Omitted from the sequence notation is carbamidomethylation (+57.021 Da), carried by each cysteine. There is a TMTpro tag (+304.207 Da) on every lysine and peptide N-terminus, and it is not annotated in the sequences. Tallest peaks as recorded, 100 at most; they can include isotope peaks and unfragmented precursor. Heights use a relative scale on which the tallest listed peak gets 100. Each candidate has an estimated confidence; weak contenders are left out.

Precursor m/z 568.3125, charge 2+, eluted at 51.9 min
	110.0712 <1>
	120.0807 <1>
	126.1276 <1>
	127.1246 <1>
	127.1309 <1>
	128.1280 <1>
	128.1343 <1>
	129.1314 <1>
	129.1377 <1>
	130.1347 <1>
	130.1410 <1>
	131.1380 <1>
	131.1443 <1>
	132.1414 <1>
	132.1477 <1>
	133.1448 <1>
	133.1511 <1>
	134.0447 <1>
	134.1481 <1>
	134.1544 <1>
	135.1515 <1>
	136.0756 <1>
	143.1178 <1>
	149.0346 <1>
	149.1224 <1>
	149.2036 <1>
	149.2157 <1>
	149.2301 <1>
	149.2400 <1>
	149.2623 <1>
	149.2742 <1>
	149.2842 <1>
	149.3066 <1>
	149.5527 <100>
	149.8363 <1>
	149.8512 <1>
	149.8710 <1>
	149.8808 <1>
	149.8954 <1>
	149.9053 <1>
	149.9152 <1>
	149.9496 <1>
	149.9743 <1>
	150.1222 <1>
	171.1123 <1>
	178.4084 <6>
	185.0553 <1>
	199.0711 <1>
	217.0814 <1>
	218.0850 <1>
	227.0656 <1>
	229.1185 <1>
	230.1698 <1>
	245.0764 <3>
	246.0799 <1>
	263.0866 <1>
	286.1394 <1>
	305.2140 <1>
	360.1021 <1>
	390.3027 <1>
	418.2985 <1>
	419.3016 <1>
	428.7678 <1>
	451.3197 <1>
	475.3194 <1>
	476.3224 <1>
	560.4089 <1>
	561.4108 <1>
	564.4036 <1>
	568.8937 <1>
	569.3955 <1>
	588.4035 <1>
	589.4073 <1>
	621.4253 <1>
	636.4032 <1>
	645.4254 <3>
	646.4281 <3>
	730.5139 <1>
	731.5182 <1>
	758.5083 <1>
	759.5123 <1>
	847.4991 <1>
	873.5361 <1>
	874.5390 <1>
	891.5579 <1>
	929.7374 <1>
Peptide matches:
- LGLGIDED - fair, 75%
Observed mass: 1134.610 Da
Marked peaks: 263.0866 y2+ +ED | 418.2985 b1+ +L | 475.3194 b2+ +G | 588.4035 b3+ +L | 645.4254 b4+ +G | 758.5083 b5+ +I | 873.5361 b6+ +D | 245.0764 y2-H2O+ | 360.1021 y3-H2O+ | 390.3027 a1+ | 560.4089 a3+ | 730.5139 a5+ | 305.2140 cleaved tag | 126.1276 reporter ion | 127.1246 reporter ion | 127.1309 reporter ion | 128.1280 reporter ion | 128.1343 reporter ion | 129.1314 reporter ion | 129.1377 reporter ion | 130.1347 reporter ion | 130.1410 reporter ion | 131.1380 reporter ion | 131.1443 reporter ion | 132.1414 reporter ion | 132.1477 reporter ion | 133.1448 reporter ion | 133.1511 reporter ion | 134.1481 reporter ion | 134.1544 reporter ion | 135.1515 reporter ion | 246.0799 y2-H2O+ 13C | 419.3016 b1+ 13C | 561.4108 a3+ 13C

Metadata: Sample: Homo sapiens. Recorded for this sample: strain: HCT116; material: cell lysate; extract: soluble fraction after 48-58 °C heat gradient; multiplexed treatments: water control, O-acetyl-ADP-ribose, ADP-ribose, nicotinamide, NAD, AMP (1 mM each). The peptides come from proteins digested with trypsin. Mass spectrometer: Orbitrap Fusion Lumos. Fragmentation method: HCD.